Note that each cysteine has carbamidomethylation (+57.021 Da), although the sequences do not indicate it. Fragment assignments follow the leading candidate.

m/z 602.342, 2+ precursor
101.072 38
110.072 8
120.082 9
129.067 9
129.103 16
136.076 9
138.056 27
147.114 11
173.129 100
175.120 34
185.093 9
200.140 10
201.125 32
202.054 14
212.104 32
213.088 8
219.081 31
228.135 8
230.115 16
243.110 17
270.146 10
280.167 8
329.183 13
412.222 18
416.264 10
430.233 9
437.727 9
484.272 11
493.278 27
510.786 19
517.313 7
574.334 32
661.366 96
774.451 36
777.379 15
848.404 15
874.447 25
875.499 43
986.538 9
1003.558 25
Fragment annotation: 175.120: y1 +R | 416.264: y4 +GAL | 517.313: y5 +T | 574.334: y6 +G | 661.366: y7 +S | 774.451: y8 +I | 875.499: y9 +T | 1003.558: y10 +Q | 201.125: b2 +TV | 329.183: b3 +Q | 430.233: b4 +T | 986.538: y10-NH3 | 493.278: y10-H2O++ | 412.222: b4-H2O | 173.129: a2 | 129.067: int. GA | 200.140: int. VQ-CO | 212.104: int. QT-H2O | 228.135: int. VQ | 230.115: int. QT | 101.072: immonium Q
First choice: TVQTISGTGALR [0.99]
Chemical formula: C50H90N16O18 | Share of listed intensity explained: 69% | Bond coverage: 8 of 11 | Precursor neutral mass: 1202.669 Da | Residues whose order the peaks leave open: T1-V2, G9-L11

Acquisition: This one is from Homo sapiens. Sample details: method: Q Exactive, LC-MS/MS. Fragmentation method: HCD.